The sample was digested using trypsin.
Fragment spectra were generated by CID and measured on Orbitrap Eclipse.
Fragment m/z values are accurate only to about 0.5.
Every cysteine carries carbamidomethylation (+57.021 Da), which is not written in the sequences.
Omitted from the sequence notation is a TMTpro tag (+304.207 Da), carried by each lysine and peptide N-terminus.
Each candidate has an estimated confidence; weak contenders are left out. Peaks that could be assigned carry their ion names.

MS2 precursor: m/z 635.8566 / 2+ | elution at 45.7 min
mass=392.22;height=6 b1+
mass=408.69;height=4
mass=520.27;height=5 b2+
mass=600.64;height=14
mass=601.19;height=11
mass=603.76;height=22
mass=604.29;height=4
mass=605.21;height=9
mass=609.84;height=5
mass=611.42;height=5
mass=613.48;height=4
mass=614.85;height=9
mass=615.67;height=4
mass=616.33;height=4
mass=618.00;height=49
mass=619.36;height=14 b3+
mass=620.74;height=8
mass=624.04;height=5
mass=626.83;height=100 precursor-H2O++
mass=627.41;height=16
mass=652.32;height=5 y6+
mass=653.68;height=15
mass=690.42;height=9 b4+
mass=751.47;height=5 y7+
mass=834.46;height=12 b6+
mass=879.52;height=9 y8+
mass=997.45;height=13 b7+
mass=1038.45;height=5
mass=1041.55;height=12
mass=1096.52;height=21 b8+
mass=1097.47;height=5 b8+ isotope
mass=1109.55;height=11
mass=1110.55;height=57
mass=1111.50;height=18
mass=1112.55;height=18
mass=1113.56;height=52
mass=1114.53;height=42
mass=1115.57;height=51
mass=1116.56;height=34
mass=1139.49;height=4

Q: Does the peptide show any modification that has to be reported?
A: Nope.

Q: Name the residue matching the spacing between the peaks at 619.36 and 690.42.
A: With a residue mass of 71.04, alanine (A) matches the gap of 71.06.

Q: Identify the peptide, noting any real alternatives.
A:
1. SQVASGYVR (confidence 99%)

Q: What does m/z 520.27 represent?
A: The peak at m/z 520.27 is b2+: the first 2 residues (SQ), charge 1+.

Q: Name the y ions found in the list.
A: y6, y7 and y8.